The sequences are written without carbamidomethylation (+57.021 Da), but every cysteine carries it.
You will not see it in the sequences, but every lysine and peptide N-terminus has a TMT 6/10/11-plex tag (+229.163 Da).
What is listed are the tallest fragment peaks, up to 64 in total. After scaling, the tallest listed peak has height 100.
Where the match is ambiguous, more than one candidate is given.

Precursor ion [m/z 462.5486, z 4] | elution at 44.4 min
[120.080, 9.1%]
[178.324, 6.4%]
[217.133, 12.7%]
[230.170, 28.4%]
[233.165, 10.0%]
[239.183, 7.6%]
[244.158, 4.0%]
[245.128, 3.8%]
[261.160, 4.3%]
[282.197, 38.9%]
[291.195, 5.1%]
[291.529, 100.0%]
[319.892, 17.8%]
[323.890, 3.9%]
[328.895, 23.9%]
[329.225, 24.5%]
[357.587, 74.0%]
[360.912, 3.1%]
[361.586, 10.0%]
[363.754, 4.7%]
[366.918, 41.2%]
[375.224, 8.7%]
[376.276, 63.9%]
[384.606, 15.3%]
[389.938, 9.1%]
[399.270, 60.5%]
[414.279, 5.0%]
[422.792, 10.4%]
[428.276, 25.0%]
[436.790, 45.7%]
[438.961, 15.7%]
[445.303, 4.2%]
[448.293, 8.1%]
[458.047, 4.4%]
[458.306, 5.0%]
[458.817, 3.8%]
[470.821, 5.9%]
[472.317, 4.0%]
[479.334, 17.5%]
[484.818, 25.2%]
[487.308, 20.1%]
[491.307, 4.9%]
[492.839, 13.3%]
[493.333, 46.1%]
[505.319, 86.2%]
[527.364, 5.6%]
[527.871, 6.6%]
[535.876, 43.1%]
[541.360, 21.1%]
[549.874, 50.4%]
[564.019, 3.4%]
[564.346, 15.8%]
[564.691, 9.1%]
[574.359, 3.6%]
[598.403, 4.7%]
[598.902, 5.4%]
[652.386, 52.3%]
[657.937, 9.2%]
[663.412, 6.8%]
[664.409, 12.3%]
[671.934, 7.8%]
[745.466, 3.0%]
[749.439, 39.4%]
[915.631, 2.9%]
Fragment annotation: y1 (376.276); y2 (505.319); y3 (652.386); y4 (749.439); y4 2+ (375.224); b3 2+ (436.790); b3 3+ (291.529); b4 2+ (493.333); b4 3+ (329.225); b5 2+ (549.874); b5 3+ (366.918); b6 2+ (598.403); b6 3+ (399.270); b7 2+ (671.934); b7 3+ (448.293); b8 3+ (491.307); y2-H2O (487.308); y2-H2O 2+ (244.158); b2-NH3 2+ (363.754); b3-NH3 2+ (428.276); b4-NH3 2+ (484.818); b5-NH3 2+ (541.360); prec-H2O 4+ (458.047); internal-PF-CO (217.133); internal-PF (245.128); F immonium (120.080); tag ion (230.170); b6 2+ isotope (598.902)
ID: RKEILPFEK
Match probability: 99%
Runners-up: none found
Formula: C78[13C]12H150N17[15N]3O20; Backbone bonds with an ion: 6 of 8; Source protein: SAFB-like transcription modulator (SLTM, Q9NWH9); Organism: Homo sapiens; Precursor neutral mass: 1846.165 Da; Order taken from the database: R1-E3

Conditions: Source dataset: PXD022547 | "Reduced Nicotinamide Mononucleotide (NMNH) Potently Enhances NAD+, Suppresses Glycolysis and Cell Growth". The sample was sourced from Homo sapiens. Recorded for this sample: material: cultured cells. Enzymatic digestion was performed using trypsin. The fragmentation method was HCD, and the measurements were made on Orbitrap Fusion Lumos.